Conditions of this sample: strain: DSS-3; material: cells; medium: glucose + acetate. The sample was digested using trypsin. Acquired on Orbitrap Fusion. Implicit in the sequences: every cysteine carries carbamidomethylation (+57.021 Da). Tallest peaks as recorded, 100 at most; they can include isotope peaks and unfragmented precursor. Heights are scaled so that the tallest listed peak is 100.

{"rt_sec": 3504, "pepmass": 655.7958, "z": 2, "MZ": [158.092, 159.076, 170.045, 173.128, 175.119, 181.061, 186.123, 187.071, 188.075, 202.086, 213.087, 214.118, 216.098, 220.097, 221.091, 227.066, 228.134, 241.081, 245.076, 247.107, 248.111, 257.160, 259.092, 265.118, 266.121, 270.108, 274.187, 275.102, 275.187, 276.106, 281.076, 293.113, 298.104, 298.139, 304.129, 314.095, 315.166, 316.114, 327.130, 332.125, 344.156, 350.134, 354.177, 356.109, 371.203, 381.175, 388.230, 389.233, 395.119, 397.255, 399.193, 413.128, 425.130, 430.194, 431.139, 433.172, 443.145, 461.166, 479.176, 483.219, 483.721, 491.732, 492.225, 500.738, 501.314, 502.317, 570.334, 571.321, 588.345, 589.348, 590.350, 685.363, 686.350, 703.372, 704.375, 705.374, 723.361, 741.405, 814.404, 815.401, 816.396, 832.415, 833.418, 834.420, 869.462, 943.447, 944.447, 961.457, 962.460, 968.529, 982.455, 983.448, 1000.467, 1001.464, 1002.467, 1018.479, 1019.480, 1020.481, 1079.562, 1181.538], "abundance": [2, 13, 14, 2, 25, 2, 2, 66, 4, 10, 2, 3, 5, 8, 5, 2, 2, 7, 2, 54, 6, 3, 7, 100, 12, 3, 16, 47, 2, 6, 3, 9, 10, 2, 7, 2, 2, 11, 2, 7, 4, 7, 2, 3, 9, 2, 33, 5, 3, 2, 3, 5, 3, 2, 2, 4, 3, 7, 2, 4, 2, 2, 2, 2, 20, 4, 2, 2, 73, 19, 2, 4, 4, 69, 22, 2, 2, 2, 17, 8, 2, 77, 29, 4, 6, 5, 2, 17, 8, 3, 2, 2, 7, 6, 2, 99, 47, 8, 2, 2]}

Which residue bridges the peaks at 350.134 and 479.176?
The step is 129.042; glutamate (E) has residue mass 129.043 and matches it.

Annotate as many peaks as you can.
175.119 [y(1)]; 274.187 [y(2)]; 388.230 [y(3)]; 501.314 [y(4)]; 588.345 [y(5)]; 703.372 [y(6)]; 832.415 [y(7)]; 961.457 [y(8)]; 1018.479 [y(9)]; 1181.538 [y(10)]; 293.113 [b(2)]; 350.134 [b(3)]; 479.176 [b(4)]; 158.092 [y(1)-NH3]; 257.160 [y(2)-NH3]; 371.203 [y(3)-NH3]; 570.334 [y(5)-H2O]; 571.321 [y(5)-NH3]; 685.363 [y(6)-H2O]; 686.350 [y(6)-NH3]; 814.404 [y(7)-H2O]; 943.447 [y(8)-H2O]; 1000.467 [y(9)-H2O]; 500.738 [y(9)-H2O^2+]; 275.102 [b(2)-H2O]; 332.125 [b(3)-H2O]; 461.166 [b(4)-H2O]; 265.118 [a(2)]; 159.076 [GE-CO internal]; 186.123 [NV-CO internal]; 187.071 [GE internal]; 214.118 [NV internal]; 221.091 [YG internal]; 227.066 [ED-H2O internal]; 228.134 [LN internal]; 241.081 [EE-H2O internal]; 245.076 [ED internal]; 259.092 [EE internal]; 298.104 [GEE-H2O internal]; 315.166 [SLN internal]; 316.114 [GEE internal]; 430.194 [DSLN internal]; 431.139 [GEED internal]; 188.075 [GE internal isotope]; 266.121 [a(2) isotope]; 276.106 [b(2)-H2O isotope]; 389.233 [y(3) isotope]; 502.317 [y(4) isotope]; 589.348 [y(5) isotope]; 590.350 [y(5) 2nd isotope]; 704.375 [y(6) isotope]; 705.374 [y(6) 2nd isotope]; 815.401 [y(7)-H2O isotope]; 833.418 [y(7) isotope]; 834.420 [y(7) 2nd isotope]; 944.447 [y(8)-H2O isotope]; 962.460 [y(8) isotope]; 1001.464 [y(9)-H2O isotope]; 1002.467 [y(9)-H2O 2nd isotope]; 1019.480 [y(9) isotope]; 1020.481 [y(9) 2nd isotope]

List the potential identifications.
EYGEEDSLNVR
Confidence in the match: 99%